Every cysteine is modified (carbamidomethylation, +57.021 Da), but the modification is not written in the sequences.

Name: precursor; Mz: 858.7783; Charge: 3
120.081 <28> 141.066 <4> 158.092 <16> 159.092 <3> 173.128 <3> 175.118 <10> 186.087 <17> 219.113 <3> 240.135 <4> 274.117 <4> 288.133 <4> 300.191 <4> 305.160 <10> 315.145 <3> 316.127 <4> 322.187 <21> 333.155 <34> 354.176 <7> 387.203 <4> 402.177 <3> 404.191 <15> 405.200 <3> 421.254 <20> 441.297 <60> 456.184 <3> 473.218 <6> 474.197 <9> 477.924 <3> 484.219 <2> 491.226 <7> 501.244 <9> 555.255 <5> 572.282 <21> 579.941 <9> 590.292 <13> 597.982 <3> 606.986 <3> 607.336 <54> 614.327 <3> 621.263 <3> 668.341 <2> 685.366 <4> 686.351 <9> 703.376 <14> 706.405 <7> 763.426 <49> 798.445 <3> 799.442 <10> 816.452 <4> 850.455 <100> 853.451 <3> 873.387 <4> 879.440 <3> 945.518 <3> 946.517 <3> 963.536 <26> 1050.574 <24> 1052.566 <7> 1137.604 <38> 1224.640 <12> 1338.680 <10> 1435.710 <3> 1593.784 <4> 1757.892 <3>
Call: NAFASVILFGTNNSSSISGVWVFR with an M+1 precursor
Match confidence: good
Modifications: none
Monoisotopic mass: 2572.3074 Da
Intensity explained: 79%
Protein: Elongation factor 1-gamma (EEF1G, P26641)
Residues whose order the peaks leave open: N1-A2, G10-N12, S16-I17
Annotation: 175.118 y1 | 322.187 y2 | 421.254 y3 | 607.336 y4 | 706.405 y5 | 763.426 y6 | 850.455 y7 | 1050.574 y9 | 1137.604 y10 | 1224.640 y11 | 1338.680 y12 | 879.440 y16^2 | 186.087 b2 | 333.155 b3 | 404.191 b4 | 491.226 b5 | 590.292 b6 | 703.376 b7 | 816.452 b8 | 963.536 b9 | 1435.710 y13-NH3 | 315.145 b3-H2O | 316.127 b3-NH3 | 473.218 b5-H2O | 474.197 b5-NH3 | 572.282 b6-H2O | 685.366 b7-H2O | 686.351 b7-NH3 | 798.445 b8-H2O | 799.442 b8-NH3 | 945.518 b9-H2O | 158.092 a2 | 305.160 a3 | 219.113 internal AF | 300.191 internal SVI | 120.081 immonium F | 159.092 immonium W | 946.517 b9-H2O+i

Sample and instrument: The sample analysed here came from Homo sapiens. Peptides were produced with trypsin as the protease. For these spectra the fragmentation method was HCD.